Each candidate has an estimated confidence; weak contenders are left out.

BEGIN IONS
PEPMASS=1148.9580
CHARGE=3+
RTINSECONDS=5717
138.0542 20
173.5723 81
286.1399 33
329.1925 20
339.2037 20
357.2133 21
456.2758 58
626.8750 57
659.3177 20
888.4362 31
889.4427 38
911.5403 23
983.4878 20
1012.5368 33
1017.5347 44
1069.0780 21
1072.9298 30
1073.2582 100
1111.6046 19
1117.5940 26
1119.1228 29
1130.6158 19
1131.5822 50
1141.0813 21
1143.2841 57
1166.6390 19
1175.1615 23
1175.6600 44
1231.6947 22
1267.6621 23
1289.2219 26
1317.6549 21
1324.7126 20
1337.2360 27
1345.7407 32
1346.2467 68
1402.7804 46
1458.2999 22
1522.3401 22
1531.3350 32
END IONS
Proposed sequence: IDGVEQLNNILVIGMTNRPDLIDEALLRPGR
Match probability: 90%
Modified residues: none
Monoisotopic mass: 3443.8559 Da
Backbone bonds with an ion: 9 of 30
Species: Mus musculus
Neutral mass: 3443.852 Da
Peak annotations:
329.1925 y3+
911.5403 y8+
456.2758 y8++
626.8750 y11++
1012.5368 y18++
1069.0780 y19++
1175.1615 y21++
1231.6947 y22++
1345.7407 y24++
286.1399 b3+
983.4878 b9+
1267.6621 b23++
1166.6390 y21-NH3++
1337.2360 y24-NH3++
1143.2841 prec-NH3+++
1175.6600 y21++ iso1
1346.2467 y24++ iso1

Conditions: Organism of origin: Mus musculus. Experimental condition: material: lacrimal gland; strain: BALB/c; health: healthy control; time: 38 weeks of age; extract: urea lysate, S-Trap tryptic digest. The protease used was trypsin. Instrument: Orbitrap Fusion ETD, HCD.